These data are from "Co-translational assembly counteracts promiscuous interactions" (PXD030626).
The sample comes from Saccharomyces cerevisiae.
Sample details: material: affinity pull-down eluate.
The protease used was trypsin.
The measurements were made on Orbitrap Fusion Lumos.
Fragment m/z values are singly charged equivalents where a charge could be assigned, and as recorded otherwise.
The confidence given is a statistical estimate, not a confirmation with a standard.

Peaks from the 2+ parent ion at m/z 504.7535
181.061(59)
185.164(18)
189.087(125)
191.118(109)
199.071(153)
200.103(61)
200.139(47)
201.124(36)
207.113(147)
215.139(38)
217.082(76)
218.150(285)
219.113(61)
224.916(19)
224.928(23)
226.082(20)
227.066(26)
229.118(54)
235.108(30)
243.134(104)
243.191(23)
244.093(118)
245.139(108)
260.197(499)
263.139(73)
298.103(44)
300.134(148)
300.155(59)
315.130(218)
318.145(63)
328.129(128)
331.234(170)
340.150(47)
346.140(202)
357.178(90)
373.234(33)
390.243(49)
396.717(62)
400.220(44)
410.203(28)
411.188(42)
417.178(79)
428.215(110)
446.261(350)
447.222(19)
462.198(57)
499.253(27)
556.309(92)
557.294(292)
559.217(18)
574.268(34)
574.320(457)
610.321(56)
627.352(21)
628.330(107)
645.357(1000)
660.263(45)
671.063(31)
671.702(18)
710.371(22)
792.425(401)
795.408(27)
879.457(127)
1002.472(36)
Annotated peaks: 189.087 is a2, 191.118 is int(FA-CO), 199.071 is b2-H2O, 200.103 is int(AQ), 200.139 is y2-H2O, 201.124 is y2-NH3, 207.113 is int(SF-CO), 217.082 is b2, 218.150 is y2, 219.113 is int(FA), 229.118 is int(DL), 235.108 is int(SF), 244.093 is int(QD), 300.155 is int(DLA), 315.130 is int(AQD), 331.234 is y3, 346.140 is b3-H2O, 357.178 is int(QDL), 396.717 is y7++, 417.178 is b4-H2O, 428.215 is int(AQDL), 446.261 is y4, 462.198 is int(FAQD), 556.309 is y5-H2O, 557.294 is y5-NH3, 574.320 is y5, 627.352 is y6-H2O, 628.330 is y6-NH3, 645.357 is y6, 660.263 is b6-H2O, 792.425 is y7, 879.457 is y8
Peptide matches:
* ESFAQDLAK: 99%
Modified residues: none
Chemical formula: C44H69N11O16
Theoretical neutral mass: 1007.4924 Da
Precursor mass error: +0.1 ppm
Intensity explained: 73%
Organism: Saccharomyces cerevisiae
Neutral mass: 1007.492 Da
Specificity: one end was not made by the enzyme